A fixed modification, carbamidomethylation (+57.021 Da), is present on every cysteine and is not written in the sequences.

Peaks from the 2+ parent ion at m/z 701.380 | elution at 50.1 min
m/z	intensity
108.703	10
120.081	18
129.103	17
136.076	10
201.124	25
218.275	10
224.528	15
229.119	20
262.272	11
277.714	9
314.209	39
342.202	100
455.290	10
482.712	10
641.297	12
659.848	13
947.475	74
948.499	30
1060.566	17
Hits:
  (+27.99)-TVIIGGGDTATVAAK - outside chance
Fragment matches:
  342.20 b3
  947.48 y11
  314.21 a3
  201.12 a2
  229.12 b2
  1060.57 y12
  129.10 y1-18
  455.29 b4

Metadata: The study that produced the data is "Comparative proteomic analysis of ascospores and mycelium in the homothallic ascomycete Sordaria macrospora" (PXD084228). organism=Sordaria macrospora. Sample details: genotype: wild type; medium: SWG medium. The enzyme used for digestion was trypsin. Instrument: Q Exactive HF (fragmentation by HCD).